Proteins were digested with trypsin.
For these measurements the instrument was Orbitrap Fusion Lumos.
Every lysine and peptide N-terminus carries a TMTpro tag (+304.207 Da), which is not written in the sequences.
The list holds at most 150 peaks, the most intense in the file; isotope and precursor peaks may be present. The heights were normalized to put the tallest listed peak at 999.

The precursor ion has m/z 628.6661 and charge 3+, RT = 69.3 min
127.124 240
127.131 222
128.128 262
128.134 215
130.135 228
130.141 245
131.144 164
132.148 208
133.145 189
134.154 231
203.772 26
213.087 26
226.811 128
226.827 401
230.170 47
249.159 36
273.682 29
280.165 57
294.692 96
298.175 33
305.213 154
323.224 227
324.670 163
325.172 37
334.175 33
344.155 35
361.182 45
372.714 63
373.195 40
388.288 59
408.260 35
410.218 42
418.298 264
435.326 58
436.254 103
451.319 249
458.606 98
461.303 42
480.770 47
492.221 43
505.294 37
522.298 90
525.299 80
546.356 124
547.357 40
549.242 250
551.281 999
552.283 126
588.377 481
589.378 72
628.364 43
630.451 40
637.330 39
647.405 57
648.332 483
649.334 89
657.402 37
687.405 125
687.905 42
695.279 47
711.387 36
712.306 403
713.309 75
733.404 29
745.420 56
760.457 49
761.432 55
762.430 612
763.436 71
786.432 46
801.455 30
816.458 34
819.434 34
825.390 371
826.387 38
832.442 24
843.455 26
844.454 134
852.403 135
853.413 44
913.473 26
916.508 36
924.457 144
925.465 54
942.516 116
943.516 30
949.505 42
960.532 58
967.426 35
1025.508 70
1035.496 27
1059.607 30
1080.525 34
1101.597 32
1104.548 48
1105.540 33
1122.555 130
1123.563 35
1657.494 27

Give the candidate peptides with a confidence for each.
LQTDPTVIYGMGER
Confidence: confident

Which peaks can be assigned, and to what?
mz,ion
762.430,b4
712.306,y6
825.390,y7
418.298,b1
128.128,reporter
549.242,y5
130.141,reporter
127.124,reporter
134.154,reporter
130.135,reporter
127.131,reporter
128.134,reporter
132.148,reporter
133.145,reporter
131.144,reporter
305.213,cleaved tag
924.457,y8
1122.555,y10
546.356,b2
942.516,b6-H2O
713.309,y6 M+1
763.436,b4 M+1
1025.508,y9
960.532,b6
280.165,internal PTV-H2O
647.405,b3
925.465,y8 M+1
1104.548,y10-H2O
695.279,y6-NH3
361.182,y3
492.221,y4
547.357,b2 M+1
826.387,y7 M+1
344.155,y3-NH3
1123.563,y10 M+1
298.175,internal PTV
334.175,internal IYG
1059.607,b7
943.516,b6-H2O M+1

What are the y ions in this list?
y3, y4, y5, y6, y7, y8, y9 and y10.